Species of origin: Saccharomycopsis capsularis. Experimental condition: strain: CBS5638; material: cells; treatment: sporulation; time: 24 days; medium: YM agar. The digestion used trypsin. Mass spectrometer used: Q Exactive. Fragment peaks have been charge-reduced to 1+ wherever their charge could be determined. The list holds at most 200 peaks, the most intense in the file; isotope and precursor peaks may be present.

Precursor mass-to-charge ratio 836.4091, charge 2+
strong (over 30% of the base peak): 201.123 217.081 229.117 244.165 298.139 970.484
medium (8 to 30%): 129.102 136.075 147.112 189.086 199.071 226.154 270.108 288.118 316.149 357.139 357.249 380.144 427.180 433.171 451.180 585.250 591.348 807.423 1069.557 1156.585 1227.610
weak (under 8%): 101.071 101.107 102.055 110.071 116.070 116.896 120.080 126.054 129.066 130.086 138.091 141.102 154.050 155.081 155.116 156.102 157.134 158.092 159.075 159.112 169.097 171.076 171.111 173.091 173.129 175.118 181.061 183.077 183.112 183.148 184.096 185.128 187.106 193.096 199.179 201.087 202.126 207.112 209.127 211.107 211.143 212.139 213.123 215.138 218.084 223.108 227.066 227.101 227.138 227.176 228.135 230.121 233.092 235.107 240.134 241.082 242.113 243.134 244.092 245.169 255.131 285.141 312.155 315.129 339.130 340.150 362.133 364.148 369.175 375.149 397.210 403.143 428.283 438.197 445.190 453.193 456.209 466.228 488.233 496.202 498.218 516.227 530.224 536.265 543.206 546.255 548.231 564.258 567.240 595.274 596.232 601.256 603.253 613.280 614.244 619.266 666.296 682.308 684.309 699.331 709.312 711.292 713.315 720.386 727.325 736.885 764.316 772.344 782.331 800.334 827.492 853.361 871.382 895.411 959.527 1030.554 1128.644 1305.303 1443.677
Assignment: unknown